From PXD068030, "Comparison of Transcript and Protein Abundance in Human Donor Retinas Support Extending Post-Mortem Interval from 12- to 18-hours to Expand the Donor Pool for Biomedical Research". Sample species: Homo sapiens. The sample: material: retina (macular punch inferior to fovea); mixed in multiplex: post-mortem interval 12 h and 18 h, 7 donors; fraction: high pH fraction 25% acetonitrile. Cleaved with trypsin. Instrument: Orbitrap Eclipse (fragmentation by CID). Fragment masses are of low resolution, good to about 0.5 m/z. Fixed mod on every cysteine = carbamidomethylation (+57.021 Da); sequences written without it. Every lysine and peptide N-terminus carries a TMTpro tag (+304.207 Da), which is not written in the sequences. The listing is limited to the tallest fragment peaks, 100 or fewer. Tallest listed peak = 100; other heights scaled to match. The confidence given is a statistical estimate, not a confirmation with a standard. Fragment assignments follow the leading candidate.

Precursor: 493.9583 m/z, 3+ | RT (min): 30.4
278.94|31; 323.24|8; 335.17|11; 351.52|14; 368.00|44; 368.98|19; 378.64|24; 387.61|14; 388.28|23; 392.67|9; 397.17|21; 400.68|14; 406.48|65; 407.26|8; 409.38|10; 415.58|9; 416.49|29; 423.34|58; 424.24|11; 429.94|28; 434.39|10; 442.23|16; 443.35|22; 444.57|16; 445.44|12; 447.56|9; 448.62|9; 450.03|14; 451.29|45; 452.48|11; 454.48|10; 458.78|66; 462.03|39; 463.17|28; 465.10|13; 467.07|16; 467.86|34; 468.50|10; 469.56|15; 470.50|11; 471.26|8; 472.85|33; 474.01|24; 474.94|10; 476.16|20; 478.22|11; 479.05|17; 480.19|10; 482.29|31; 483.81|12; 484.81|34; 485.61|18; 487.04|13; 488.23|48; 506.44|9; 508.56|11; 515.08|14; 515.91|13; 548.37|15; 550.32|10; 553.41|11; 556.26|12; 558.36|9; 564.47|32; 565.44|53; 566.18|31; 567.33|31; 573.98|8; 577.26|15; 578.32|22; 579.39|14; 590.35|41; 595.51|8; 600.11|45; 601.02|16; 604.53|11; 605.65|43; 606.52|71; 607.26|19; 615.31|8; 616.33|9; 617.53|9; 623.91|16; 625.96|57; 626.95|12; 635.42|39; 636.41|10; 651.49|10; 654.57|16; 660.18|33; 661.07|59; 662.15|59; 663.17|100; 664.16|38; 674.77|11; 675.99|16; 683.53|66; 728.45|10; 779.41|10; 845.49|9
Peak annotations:
| m/z | ion |
|---|---|
| 451.29 | y1 +K |
| 564.47 | y2 +I |
| 415.58 | y5^2 +GAH |
| 651.49 | b3 +QMS |
| 779.41 | b5 +GA |
| 683.53 | y3-H2O |
| 458.78 | y6^2 or b6^2 |
| 488.23 | precursor-H2O^3 |
| 452.48 | y1 iso1 |
First choice: QMSGAHIK [0.50]